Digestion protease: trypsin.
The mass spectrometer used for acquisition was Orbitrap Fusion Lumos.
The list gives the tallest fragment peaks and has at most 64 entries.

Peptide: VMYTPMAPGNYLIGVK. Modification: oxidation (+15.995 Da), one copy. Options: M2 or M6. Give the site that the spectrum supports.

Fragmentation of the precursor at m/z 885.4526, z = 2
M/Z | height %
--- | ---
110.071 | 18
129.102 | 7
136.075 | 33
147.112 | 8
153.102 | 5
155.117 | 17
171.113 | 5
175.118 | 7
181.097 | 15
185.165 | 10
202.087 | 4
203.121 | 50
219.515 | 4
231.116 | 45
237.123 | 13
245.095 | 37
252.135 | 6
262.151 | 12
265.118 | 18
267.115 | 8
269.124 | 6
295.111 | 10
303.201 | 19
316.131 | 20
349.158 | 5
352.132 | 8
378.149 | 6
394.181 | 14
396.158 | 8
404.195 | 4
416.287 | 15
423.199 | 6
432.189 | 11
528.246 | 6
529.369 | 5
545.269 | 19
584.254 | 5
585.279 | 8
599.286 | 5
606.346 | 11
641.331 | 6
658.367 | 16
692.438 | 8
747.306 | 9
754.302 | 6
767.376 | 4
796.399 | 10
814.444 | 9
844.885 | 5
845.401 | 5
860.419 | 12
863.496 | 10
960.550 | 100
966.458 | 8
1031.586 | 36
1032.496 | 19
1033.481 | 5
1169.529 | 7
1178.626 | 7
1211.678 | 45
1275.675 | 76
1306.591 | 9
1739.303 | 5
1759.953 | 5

Ion evidence (b2+ at 231.116, b3+ at 394.181 and y12+ at 1275.675) fits M6, not M2. The site of modification is M6; the peptide is VMYTPM(ox)APGNYLIGVK.

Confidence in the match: 0.99
Matched peaks:
129.102 y1-H2O+
136.075 imm. Y
147.112 y1+
171.113 internal IG
203.121 a2+
231.116 b2+
237.123 internal YT-CO
245.095 internal PM(ox)
265.118 internal YT
267.115 internal MY-CO
269.124 internal PGN
295.111 internal MY
303.201 y3+
316.131 internal PM(ox)A
378.149 internal MYT-H2O
394.181 b3+
396.158 internal MYT
416.287 y4+
432.189 internal PGNY
529.369 y5+
545.269 internal PGNYL
692.438 y6+
863.496 y8+
960.550 y9+
1031.586 y10+
1178.626 y11+
1211.678 y12-CH4SO+
1275.675 y12+